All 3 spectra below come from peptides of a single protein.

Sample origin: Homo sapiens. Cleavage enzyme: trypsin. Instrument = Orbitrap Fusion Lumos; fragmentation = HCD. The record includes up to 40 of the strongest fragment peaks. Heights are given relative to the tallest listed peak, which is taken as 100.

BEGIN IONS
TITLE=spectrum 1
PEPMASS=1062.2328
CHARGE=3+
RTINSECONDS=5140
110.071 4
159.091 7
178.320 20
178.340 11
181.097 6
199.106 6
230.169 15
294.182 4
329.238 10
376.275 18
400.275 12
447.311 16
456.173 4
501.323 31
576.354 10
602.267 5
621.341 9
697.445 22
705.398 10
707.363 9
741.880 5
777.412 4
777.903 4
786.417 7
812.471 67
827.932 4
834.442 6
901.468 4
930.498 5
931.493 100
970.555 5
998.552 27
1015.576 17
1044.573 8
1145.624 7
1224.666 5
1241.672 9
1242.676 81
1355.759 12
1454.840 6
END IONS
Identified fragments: 376.275: y1, 447.311: y2, 576.354: y3, 705.398: y4, 834.442: y5, 931.493: y6, 1044.573: y7, 1145.624: y8, 1242.676: y9, 1355.759: y10, 1454.840: y11, 1241.672: b9, 621.341: b9++, 707.363: b11++, 741.880: b12-H2O++, 181.097: int. TP-H2O, 199.106: int. TP, 159.091: imm. W, 230.169: tag ion
Peptide candidates:
1. VATPVDWK[TMT6plex]DGDSVMVLPTIPEEEAK[TMT6plex]	very high, 99%

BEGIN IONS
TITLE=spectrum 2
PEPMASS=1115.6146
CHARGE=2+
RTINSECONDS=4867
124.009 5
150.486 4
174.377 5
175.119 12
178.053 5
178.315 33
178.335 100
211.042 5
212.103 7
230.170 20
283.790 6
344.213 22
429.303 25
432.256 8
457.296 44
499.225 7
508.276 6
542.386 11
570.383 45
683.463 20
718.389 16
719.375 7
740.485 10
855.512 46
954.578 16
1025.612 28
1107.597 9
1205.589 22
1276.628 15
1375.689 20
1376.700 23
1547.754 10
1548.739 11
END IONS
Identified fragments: 175.119: y1, 432.256: y4, 718.389: y7, 1205.589: y11, 1276.628: y12, 1375.689: y13, 1547.754: y15, 344.213: b2, 457.296: b3, 570.383: b4, 683.463: b5, 740.485: b6, 855.512: b7, 954.578: b8, 1025.612: b9, 429.303: a3, 542.386: a4, 212.103: int. PN, 230.170: tag ion, 1376.700: y13 isotope
Peptide candidates:
1. [TMT6plex]-GGLLLGDVAPNFEANTTVGR	high, 90%

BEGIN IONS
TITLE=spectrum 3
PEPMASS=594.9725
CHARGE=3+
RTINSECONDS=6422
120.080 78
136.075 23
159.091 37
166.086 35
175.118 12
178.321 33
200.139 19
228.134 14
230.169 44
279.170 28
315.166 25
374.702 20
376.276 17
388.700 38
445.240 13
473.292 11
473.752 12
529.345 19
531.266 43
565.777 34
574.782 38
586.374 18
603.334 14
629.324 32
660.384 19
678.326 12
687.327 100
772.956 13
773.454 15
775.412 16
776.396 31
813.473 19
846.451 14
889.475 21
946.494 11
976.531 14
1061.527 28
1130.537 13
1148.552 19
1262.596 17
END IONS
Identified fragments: 166.086: y1, 279.170: y2, 629.324: b3, 315.166: b3++, 776.396: b4, 388.700: b4++, 889.475: b5, 445.240: b5++, 946.494: b6, 473.752: b6++, 1061.527: b7, 531.266: b7++, 1148.552: b8, 574.782: b8++, 1130.537: b8-H2O, 565.777: b8-H2O++, 687.327: b10-H2O++, 120.080: imm. F, 159.091: imm. W, 230.169: tag ion
Peptide candidates:
1. [TMT6plex]-FHDFLGDSWGILF	very high, 99%

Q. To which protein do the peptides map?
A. Peroxiredoxin-6 (PRDX6, P30041).

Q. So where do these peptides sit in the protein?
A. GGLLLGDVAPNFEANTTVGR (3-22), FHDFLGDSWGILF (25-37), VATPVDWKDGDSVMVLPTIPEEEAK (175-199).

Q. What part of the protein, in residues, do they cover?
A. Coverage 26% (58/224 residues).